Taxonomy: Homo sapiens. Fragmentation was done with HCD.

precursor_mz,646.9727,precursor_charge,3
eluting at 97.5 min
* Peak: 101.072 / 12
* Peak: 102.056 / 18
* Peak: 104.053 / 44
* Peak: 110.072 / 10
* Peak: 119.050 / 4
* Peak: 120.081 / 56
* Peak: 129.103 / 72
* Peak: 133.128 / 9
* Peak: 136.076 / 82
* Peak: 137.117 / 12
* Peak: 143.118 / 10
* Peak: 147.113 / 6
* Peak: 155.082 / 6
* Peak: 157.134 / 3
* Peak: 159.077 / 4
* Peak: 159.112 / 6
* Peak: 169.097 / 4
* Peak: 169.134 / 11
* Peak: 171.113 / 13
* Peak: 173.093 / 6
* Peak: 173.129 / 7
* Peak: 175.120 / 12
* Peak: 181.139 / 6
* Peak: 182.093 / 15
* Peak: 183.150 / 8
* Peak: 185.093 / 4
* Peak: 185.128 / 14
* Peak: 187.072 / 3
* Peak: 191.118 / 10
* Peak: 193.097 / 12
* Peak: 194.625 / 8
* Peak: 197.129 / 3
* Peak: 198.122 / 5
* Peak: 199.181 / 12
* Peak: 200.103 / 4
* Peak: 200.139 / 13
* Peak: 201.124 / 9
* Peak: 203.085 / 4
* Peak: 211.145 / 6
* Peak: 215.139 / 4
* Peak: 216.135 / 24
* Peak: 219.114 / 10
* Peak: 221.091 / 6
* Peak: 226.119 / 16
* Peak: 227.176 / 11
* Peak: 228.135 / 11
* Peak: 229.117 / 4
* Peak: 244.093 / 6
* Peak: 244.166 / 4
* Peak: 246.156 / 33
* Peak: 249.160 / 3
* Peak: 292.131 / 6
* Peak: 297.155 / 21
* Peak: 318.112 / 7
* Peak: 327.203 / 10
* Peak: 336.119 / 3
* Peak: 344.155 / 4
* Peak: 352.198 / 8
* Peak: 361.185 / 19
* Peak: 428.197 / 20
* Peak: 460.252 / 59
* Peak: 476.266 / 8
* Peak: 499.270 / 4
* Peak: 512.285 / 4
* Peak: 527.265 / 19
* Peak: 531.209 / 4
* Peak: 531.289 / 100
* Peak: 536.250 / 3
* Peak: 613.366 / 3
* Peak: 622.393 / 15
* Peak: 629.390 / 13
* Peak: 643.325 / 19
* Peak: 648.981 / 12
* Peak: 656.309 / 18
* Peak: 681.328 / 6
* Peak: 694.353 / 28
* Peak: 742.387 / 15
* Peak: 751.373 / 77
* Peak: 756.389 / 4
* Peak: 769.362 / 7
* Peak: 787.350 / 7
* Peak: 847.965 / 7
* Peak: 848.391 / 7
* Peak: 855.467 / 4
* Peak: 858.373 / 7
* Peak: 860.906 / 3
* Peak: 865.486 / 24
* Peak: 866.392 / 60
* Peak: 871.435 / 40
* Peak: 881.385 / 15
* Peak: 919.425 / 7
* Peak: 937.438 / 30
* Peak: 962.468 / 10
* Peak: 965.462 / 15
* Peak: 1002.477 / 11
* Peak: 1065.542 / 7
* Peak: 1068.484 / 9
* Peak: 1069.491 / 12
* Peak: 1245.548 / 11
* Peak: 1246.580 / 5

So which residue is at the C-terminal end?
Alanine (A)

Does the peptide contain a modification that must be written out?
No, none to report.

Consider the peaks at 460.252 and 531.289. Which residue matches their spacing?
The interval measures 71.037 and matches alanine (A), residue mass 71.037.

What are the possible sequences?
SKPGAAMVEMADGYAVDRA
Conf.: very strong
Other possibilities: none

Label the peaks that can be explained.
* 246.16 = y2
* 361.19 = y3
* 460.25 = y4
* 531.29 = y5
* 694.35 = y6
* 751.37 = y7
* 937.44 = y9
* 1068.48 = y10
* 216.14 = b2
* 512.29 = b6
* 643.33 = b7
* 742.39 = b8
* 871.44 = b9
* 1002.48 = b10
* 344.16 = y3-17
* 848.39 = y8-18
* 919.43 = y9-18
* 198.12 = b2-18
* 352.20 = b4-18
* 143.12 = int. AV-28
* 155.08 = int. PG
* 159.08 = int. AD-28
* 171.11 = int. AV
* 187.07 = int. AD
* 193.10 = int. GY-28
* 200.10 = int. GAA
* 201.12 = int. VE-28
* 203.09 = int. AM
* 221.09 = int. GY
* 226.12 = int. PGA
* 229.12 = int. VE
* 244.09 = int. ADG
* 292.13 = int. GYA
* 297.16 = int. PGAA
* 318.11 = int. MAD
* 336.12 = int. DGY
* 428.20 = int. PGAAM
* 527.27 = int. PGAAMV
* 102.06 = E immonium
* 104.05 = M immonium
* 136.08 = Y immonium

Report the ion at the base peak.
At m/z 531.289 the ion is y5, which denotes the last 5 residues (AVDRA), charge 1+.

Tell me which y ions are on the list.
y2, y3, y4, y5, y6, y7, y9 and y10.

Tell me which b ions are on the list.
b2, b6, b7, b8, b9 and b10.